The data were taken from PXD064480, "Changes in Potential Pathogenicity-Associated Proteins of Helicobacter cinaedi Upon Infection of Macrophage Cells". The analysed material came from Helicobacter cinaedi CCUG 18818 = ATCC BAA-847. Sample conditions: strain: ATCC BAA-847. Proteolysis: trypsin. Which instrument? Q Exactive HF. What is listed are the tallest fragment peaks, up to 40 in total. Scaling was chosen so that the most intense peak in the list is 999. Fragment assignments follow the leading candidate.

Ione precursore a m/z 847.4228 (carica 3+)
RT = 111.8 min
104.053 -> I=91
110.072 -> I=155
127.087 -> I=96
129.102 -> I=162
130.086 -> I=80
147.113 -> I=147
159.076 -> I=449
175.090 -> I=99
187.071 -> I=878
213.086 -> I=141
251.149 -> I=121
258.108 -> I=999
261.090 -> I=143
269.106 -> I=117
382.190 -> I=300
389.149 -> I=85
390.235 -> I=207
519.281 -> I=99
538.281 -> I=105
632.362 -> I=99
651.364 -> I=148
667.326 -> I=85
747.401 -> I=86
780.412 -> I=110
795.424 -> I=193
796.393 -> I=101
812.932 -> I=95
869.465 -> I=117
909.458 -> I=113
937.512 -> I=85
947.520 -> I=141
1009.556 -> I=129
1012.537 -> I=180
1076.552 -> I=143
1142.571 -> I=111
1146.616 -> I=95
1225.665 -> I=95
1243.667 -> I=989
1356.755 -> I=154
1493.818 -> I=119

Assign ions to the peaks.
y1 +K	147.113
y4 +SGV	390.235
y5 +E	519.281
y6 +I	632.362
y7 +Y	795.424
y9 +TI	1009.556
y10 +H	1146.616
y11 +P	1243.667
y12 +L	1356.755
y13 +H	1493.818
y14 2+ +M	812.932
y15 2+ +I	869.465
y17 2+ +GV	947.520
y19 2+ +EE	1076.552
b2 +DA	187.071
b3 +A	258.108
b4 +M	389.149
y1-H2O	129.102
y1-NH3	130.086
y11-H2O	1225.665
a2	159.076
internal-HL	251.149
internal-ME	261.090
internal-MH	269.106
internal-IMH	382.190
Imm-M	104.053
Imm-H	110.072

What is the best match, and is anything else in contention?
DAAMEEGVIMHLPHTIYIESGVK (confidence 0.99)

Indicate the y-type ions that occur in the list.
y1, y4, y5, y6, y7, y9, y10, y11, y12, y13, y14, y15, y17 and y19.

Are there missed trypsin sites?
No missed sites.

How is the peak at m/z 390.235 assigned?
At m/z 390.235 the ion is y4, which denotes the last 4 residues (SGVK), charge 1+.